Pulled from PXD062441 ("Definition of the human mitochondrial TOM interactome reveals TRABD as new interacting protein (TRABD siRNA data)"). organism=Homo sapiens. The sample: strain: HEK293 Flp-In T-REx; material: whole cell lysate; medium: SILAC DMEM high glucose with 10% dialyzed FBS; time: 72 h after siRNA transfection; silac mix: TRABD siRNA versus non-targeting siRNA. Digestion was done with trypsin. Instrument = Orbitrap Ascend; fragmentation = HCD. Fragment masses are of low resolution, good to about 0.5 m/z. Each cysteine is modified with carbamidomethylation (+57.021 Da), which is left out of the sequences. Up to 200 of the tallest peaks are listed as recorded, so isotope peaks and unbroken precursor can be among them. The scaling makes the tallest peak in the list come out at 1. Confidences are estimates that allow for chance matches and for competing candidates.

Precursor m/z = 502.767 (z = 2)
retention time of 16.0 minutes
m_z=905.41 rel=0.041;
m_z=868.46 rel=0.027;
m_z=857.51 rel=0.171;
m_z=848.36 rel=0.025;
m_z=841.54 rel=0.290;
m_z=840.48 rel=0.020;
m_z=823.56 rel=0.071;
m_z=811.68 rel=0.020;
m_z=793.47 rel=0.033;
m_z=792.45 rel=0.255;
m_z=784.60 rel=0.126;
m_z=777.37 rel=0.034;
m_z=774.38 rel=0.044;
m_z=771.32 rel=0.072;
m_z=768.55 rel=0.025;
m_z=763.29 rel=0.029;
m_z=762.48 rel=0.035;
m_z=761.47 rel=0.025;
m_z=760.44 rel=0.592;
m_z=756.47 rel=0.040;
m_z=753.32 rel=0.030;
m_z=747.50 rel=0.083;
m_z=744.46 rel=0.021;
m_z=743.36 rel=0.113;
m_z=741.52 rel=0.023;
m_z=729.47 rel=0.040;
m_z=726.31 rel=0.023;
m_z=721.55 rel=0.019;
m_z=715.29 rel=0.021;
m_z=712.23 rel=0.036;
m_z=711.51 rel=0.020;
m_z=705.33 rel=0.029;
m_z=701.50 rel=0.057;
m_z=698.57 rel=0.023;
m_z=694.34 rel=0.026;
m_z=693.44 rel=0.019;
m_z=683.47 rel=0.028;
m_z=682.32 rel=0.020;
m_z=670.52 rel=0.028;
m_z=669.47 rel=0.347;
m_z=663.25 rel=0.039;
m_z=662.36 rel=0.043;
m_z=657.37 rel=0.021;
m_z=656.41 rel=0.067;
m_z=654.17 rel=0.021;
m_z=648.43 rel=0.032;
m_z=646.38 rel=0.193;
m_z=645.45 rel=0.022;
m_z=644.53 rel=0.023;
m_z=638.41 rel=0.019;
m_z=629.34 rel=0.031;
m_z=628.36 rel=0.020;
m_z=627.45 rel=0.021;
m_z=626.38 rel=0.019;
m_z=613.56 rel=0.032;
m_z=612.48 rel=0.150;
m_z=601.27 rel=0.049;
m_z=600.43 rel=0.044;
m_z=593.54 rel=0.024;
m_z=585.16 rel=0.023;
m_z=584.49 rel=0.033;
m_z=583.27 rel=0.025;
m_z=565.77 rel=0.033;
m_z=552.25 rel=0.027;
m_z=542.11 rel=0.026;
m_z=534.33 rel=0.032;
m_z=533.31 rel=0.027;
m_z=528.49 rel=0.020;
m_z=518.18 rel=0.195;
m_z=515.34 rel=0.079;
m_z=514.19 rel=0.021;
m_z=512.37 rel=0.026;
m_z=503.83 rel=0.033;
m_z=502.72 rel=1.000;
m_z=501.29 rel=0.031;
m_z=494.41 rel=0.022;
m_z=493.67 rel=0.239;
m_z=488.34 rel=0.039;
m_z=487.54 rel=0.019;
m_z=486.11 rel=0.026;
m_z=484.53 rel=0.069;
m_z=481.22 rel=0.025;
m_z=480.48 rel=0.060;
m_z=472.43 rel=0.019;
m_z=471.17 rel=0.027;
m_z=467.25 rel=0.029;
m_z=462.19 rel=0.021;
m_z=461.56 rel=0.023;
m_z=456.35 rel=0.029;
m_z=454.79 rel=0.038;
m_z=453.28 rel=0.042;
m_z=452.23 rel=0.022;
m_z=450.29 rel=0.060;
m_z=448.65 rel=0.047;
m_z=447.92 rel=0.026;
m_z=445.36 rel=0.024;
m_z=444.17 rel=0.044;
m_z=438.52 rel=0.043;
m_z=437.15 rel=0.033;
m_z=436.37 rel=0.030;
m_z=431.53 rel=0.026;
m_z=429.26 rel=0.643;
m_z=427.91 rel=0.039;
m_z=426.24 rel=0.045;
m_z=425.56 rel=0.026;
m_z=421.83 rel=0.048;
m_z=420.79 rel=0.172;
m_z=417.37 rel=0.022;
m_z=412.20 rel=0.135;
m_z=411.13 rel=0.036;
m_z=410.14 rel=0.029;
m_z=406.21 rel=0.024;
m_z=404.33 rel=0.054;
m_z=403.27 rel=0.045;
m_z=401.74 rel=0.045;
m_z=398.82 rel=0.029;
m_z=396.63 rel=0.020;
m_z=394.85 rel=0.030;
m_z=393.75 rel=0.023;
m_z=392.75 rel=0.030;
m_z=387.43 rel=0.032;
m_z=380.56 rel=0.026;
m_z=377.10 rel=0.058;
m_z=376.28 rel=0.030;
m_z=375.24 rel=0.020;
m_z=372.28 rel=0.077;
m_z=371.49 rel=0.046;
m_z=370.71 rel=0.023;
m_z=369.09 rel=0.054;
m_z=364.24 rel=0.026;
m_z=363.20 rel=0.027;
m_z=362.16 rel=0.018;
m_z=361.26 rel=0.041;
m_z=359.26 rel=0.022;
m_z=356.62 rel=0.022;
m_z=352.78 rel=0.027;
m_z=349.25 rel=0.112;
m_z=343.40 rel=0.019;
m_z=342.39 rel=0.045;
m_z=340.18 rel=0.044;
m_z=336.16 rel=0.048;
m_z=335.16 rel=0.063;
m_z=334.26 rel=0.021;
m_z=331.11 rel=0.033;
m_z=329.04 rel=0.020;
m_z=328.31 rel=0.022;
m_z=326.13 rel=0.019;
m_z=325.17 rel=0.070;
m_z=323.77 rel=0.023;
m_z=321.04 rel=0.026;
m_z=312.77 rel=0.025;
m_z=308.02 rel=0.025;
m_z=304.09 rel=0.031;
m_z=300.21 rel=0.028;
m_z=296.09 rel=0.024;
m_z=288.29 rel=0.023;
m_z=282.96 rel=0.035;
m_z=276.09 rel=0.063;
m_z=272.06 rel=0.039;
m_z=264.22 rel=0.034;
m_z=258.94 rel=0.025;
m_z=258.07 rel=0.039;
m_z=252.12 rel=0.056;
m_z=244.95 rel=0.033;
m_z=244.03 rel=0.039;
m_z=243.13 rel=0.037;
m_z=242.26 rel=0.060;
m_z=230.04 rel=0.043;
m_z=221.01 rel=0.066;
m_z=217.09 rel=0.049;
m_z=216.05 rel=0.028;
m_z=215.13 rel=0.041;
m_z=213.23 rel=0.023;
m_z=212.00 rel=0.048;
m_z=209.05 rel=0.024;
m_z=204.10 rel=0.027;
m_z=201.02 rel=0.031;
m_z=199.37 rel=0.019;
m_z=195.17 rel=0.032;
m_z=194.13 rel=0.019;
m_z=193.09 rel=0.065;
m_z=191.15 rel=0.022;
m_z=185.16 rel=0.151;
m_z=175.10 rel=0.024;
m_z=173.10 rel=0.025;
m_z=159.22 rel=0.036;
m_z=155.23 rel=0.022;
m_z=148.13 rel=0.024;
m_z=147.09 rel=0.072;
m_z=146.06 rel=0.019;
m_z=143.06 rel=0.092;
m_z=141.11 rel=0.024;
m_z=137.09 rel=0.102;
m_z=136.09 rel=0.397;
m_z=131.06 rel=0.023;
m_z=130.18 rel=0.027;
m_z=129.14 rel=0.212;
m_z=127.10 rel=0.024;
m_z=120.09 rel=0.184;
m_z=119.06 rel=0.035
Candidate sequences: {"YGDGPR(+10.01)PPK(+8.01)": "99%"}
Modified residues: a heavy SILAC label on R6 and a heavy SILAC label on K9 | Share of listed intensity explained: 15% | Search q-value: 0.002 | Protein match: ATP-dependent RNA helicase A (DHX9, Q08211) | Organism: Homo sapiens | Neutral mass: 1003.519 Da | Order not fixed by the main ion series: none
Explained peaks: {"155.23": "y1", "252.12": "y2", "349.25": "y3", "515.34": "y4", "612.48": "y5", "669.47": "y6", "784.60": "y7", "841.54": "y8", "221.01": "b2", "656.41": "b6", "823.56": "y8-H2O", "193.09": "a2", "493.67": "prec-H2O^2", "613.56": "y5 isotope", "657.37": "b6 isotope", "670.52": "y6 isotope"}